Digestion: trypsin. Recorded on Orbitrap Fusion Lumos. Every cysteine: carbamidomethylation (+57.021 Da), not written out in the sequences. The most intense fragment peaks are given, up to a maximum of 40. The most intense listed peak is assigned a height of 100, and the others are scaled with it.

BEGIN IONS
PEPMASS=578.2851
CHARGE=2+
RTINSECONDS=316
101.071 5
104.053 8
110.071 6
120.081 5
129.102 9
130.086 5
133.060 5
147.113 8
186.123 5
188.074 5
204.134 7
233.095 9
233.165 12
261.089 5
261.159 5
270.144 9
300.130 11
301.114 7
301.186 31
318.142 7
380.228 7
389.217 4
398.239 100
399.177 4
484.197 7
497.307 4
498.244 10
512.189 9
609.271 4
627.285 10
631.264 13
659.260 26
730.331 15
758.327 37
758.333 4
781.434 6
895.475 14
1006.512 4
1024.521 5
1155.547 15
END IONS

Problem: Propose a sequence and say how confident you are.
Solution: MEGGHFVPPGK - secure, 99%

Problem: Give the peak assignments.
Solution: 104.053 immonium M, 110.071 immonium H, 120.081 immonium F, 129.102 y1-H2O, 130.086 y1-NH3, 147.113 y1, 186.123 y2-H2O, 204.134 y2, 233.095 a2, 261.089 b2, 301.186 y3, 380.228 y4-H2O, 398.239 y4, 399.177 internal GGHF, 484.197 a5, 497.307 y5, 512.189 b5, 631.264 a6, 659.260 b6, 730.331 a7, 758.327 b7, 781.434 y7, 895.475 y9, 1006.512 y10-H2O, 1024.521 y10

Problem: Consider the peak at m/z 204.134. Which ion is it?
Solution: The signal at m/z 204.134 is annotated y2: the last 2 residues (GK), charge 1+.

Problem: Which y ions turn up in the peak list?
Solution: y1, y2, y3, y4, y5, y7, y9 and y10.

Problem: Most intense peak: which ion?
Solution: At m/z 398.239: y4, corresponding to the last 4 residues (PPGK), charge 1+.

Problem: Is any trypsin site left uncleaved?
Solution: Missed cleavages: none.